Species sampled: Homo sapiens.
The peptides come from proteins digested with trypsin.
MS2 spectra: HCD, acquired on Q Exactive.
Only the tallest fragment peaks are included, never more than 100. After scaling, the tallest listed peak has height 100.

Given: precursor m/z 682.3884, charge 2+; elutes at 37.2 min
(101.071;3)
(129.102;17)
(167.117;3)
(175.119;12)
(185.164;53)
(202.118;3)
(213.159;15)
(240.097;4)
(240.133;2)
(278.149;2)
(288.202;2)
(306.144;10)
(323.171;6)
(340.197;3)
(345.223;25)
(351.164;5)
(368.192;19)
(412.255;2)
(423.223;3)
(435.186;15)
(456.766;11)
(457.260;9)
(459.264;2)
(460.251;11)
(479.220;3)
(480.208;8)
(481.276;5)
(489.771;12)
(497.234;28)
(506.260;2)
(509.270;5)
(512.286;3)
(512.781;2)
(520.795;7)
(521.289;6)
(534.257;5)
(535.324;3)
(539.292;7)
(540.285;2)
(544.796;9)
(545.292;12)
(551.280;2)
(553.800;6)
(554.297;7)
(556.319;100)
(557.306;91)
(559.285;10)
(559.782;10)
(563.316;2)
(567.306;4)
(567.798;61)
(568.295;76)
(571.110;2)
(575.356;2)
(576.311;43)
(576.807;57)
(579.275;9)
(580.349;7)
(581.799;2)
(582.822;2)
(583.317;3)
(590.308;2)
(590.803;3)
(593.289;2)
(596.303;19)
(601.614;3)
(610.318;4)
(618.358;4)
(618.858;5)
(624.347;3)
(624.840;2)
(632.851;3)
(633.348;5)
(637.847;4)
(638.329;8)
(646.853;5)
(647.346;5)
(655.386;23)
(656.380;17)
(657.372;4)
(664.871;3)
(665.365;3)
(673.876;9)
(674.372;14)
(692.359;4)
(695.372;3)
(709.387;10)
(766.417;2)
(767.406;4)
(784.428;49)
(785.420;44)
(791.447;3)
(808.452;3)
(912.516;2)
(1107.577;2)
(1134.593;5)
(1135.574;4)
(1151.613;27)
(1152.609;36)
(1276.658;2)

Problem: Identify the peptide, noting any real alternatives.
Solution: VIE[Dehydrated]QKEVPNGLR - 0.90

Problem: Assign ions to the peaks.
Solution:
101.071 imm Q
175.119 y(1)
185.164 a(2)
213.159 b(2)
240.097 E[Dehydrated]Q internal
288.202 y(2)
345.223 y(3)
368.192 E[Dehydrated]QK internal
456.766 y(8)++
459.264 y(4)
481.276 IE[Dehydrated]QK internal
497.234 E[Dehydrated]QKE internal
512.286 y(9)-NH3++
520.795 y(9)++
539.292 y(5)-NH3
556.319 y(5)
563.316 b(5)-NH3
567.306 y(10)-H2O++
567.798 y(10)-NH3++
568.295 y(10)-NH3++ M+1
576.311 y(10)++
576.807 y(10)++ M+1
580.349 b(5)
632.851 y(11)++
655.386 y(6)
673.876 precursor-NH3++
674.372 precursor-NH3++ M+1
692.359 b(6)-NH3
709.387 b(6)
766.417 y(7)-H2O
767.406 y(7)-NH3
784.428 y(7)
808.452 b(7)
912.516 y(8)
1134.593 y(10)-NH3
1151.613 y(10)
1152.609 y(10) M+1

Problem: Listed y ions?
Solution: y1, y2, y3, y4, y5, y6, y7, y8, y9, y10 and y11.

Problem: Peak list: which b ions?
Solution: b2, b5, b6 and b7.

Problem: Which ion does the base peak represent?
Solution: For m/z 556.319, the assignment is y(5): the last 5 residues (PNGLR), charge 1+.

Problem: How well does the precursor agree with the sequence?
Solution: The calculated value is m/z 682.3883, and the resulting error is +0.2 ppm.